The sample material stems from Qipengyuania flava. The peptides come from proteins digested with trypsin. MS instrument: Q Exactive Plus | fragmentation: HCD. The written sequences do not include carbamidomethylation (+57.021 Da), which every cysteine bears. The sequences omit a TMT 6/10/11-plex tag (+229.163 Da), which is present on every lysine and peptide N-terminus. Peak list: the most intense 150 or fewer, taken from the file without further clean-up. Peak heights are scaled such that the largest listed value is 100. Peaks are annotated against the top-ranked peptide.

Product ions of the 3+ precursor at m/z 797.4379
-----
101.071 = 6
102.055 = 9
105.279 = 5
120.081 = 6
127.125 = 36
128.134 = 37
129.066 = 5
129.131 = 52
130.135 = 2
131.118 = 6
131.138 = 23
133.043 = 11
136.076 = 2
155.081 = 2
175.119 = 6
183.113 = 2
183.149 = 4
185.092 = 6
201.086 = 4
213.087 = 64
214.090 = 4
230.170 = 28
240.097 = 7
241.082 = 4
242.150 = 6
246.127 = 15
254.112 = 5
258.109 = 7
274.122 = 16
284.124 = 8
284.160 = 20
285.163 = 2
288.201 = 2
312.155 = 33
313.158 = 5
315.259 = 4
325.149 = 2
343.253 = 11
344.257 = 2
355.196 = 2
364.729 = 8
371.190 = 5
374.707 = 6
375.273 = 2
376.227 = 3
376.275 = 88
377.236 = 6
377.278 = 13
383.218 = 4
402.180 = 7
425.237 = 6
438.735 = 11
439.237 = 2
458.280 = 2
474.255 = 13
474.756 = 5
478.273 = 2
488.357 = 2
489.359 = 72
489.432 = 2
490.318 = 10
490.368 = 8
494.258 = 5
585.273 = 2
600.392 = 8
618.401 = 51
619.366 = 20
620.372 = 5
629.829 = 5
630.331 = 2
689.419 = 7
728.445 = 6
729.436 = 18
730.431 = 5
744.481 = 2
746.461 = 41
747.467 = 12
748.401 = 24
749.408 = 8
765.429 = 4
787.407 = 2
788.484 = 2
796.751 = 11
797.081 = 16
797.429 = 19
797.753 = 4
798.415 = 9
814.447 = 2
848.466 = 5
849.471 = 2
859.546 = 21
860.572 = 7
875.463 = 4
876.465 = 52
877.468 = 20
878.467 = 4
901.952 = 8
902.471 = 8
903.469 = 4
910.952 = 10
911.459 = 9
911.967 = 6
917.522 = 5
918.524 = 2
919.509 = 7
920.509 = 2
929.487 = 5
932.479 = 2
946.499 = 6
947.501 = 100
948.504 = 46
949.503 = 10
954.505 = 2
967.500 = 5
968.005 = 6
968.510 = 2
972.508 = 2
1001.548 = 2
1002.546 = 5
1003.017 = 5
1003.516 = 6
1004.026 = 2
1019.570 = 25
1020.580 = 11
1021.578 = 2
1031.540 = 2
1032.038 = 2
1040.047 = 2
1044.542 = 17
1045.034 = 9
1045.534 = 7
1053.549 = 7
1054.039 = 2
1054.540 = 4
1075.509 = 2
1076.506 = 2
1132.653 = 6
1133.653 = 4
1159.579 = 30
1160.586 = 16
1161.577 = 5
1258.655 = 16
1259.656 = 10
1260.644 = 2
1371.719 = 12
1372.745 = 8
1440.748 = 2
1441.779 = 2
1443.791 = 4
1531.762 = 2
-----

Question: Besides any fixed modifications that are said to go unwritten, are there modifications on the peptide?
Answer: Negative.

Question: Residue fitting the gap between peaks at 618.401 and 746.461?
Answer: The gap is 128.060, which matches glutamine (Q), residue mass 128.059.

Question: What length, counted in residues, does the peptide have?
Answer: Peptide length = 16 residues.

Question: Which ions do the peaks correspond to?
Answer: imm(Q) (101.071), imm(E) (102.055), imm(F) (120.081), reporter (127.125), reporter (128.134), reporter (129.131), reporter (130.135), reporter (131.138), imm(C(cam)) (133.043), int(PD-CO) (185.092), int(PD) (213.087), int(PD) isotope (214.090), tag ion (230.170), int(EQ-H2O) (240.097), int(LQ) (242.150), int(LC-CO) (246.127), int(EQ) (258.109), int(LC) (274.122), int(APD) (284.124), int(PDV) (312.155), int(PDV) isotope (313.158), y4-H2O 2+ (364.729), int(LQE) (371.190), y1 (376.275), b1 (377.236), y1 isotope (377.278), int(CLQ) (402.180), int(PDVL) (425.237), y2 (489.359), b2 (490.318), y3-H2O (600.392), y3 (618.401), b3 (619.366), b3 isotope (620.372), y4-H2O (728.445), y4-NH3 (729.436), y4 (746.461), y4 isotope (747.467), b4 (748.401), b4 isotope (749.408), a5 (848.466), a5 isotope (849.471), y5 (859.546), b5 (876.465), b5 isotope (877.468), b5 2nd isotope (878.467), a6 (919.509), a6 isotope (920.509), b6-H2O (929.487), b6 (947.501), b6 isotope (948.504), b6 2nd isotope (949.503), y6-H2O (1001.548), y6-NH3 (1002.546), y6 (1019.570), y6 isotope (1020.580), y6 2nd isotope (1021.578), b7 (1044.542), y7 (1132.653), y7 isotope (1133.653), b8 (1159.579), b8 isotope (1160.586), b9 (1258.655), b9 isotope (1259.656), b10 (1371.719), y10 (1443.791), b11 (1531.762)

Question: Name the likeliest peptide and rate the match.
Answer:
  FIEEQAPDVLCLQEIK: 0.99

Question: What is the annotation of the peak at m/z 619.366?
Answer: The peak at m/z 619.366 is assigned to b3, which represents the first 3 residues (FIE), charge 1+.